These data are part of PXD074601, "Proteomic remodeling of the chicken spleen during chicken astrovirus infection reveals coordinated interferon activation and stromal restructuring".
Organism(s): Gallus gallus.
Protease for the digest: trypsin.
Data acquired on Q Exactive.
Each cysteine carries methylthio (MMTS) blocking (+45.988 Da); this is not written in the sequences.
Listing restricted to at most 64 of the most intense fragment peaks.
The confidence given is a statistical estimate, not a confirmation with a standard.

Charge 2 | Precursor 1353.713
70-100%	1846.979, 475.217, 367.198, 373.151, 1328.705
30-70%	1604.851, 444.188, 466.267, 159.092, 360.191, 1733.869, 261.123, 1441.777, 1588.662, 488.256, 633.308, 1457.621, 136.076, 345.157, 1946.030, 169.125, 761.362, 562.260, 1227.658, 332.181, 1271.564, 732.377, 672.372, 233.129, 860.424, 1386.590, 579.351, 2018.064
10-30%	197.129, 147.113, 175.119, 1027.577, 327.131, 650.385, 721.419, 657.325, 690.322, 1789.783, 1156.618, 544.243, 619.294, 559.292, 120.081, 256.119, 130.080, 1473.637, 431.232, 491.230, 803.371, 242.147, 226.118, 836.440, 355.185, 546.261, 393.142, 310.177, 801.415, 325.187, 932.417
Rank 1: GAPVYMAAVLEYLTAEILELAGNAAR (prob. 99%)
Modified residues: none | Cleavages seen: 19 of 25 | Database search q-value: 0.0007 | Measured neutral mass: 2705.411 Da | Specificity: one end was not made by the enzyme | Order not fixed by the main ion series: G1-P3, A21-G22, N23-A25
Matched peaks: y17 at 1846.98, y13 at 1328.71, y15 at 1604.85, internal-PVY at 360.19, y16 at 1733.87, y14 at 1441.78, b5 at 488.26, immonium Y at 136.08, y18 at 1946.03, b8 at 761.36, y12 at 1227.66, y7 at 672.37, b9 at 860.42, y1 at 175.12, y10 at 1027.58, b7 at 690.32, y11 at 1156.62, b6 at 619.29, y6 at 559.29, y4 at 431.23, internal-PVYM at 491.23, internal-AAV at 242.15, b3 at 226.12, y8 at 801.42, b4 at 325.19